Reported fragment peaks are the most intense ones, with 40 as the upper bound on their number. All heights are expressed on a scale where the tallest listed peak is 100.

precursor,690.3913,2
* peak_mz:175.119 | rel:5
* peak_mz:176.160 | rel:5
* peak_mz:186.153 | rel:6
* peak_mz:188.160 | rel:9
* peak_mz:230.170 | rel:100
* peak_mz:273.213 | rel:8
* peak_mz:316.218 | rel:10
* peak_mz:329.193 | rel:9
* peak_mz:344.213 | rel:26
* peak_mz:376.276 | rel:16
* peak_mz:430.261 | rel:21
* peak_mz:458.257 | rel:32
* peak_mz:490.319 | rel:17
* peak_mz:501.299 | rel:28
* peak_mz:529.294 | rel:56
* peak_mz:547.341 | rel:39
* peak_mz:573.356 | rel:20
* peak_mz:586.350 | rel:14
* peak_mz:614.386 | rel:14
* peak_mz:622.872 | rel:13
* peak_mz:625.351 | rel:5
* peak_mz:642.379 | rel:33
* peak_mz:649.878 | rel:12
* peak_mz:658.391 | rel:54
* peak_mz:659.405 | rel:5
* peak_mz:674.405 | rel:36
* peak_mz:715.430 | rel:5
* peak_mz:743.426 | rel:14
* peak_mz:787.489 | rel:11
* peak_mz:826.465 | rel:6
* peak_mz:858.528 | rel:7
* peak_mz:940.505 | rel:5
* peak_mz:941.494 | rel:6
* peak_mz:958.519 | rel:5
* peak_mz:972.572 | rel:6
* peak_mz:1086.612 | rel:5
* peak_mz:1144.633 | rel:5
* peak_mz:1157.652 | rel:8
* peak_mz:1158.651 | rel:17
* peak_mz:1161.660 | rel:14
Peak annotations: tag ion at 230.170; a1 at 316.218; b1 at 344.213; y1 at 376.276; a2 at 430.261; b2 at 458.257; y2 at 490.319; a3 at 501.299; b3 at 529.294; y3-CH4SO at 573.356; a4 at 614.386; b4-NH3 at 625.351; b4 at 642.379; prec-CH4SO^2 at 658.391; y4-CH4SO at 674.405; a5 at 715.430; b5 at 743.426; y5-CH4SO at 787.489; b6-CH4SO at 826.465; y6-CH4SO at 858.528; b7-CH4SO at 940.505; y7-CH4SO at 972.572
Top candidate: [+229.1629]-NNAITM[+15.9949]NK[+229.1629] (0.99)
PTMs: a TMT 6/10/11-plex tag on the N-terminus, oxidation on M6 and a TMT 6/10/11-plex tag on K8; Elemental formula: C52[13C]8H104N14[15N]2O18S; Precursor error: +2.6 ppm; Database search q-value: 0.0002; From protein: Nebulin (Neb, A0A571BF58); Protein's organism: Mus musculus; Observed mass: 1378.768 Da; Order not fixed by the main ion series: none

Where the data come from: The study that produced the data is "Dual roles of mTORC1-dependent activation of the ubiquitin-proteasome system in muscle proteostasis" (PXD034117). The specimen is from Mus musculus. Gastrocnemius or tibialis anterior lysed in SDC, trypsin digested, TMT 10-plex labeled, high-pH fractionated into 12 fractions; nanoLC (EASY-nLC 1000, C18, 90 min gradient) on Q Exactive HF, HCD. Experimental condition: material: skeletal muscle. The digest was prepared with trypsin. Which instrument? Q Exactive HF.